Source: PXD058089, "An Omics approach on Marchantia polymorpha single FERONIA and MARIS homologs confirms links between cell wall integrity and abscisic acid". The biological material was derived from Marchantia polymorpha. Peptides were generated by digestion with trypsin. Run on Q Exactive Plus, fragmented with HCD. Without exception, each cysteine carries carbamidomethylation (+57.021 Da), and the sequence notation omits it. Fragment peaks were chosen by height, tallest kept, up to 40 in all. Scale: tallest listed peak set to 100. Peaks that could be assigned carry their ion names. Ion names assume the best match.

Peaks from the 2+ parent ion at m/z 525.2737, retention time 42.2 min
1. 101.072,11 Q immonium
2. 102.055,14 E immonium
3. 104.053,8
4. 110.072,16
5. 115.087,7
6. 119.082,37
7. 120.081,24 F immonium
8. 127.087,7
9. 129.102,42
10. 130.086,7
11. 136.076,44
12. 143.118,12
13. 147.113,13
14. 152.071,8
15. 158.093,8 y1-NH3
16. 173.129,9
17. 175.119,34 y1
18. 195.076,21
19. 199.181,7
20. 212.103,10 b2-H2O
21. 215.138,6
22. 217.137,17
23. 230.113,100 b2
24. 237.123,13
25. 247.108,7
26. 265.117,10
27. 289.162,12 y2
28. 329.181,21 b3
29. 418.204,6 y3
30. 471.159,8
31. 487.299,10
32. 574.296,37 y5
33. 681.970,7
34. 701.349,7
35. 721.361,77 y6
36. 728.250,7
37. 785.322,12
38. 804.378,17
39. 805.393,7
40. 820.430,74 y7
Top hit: TQVFGVENR
Est. probability: 99%
Molecular formula: C45H72N14O15
Error: +2.6 ppm
Intensity explained: 54%
Bonds covered: 6 of 8
Precursor neutral mass: 1048.533 Da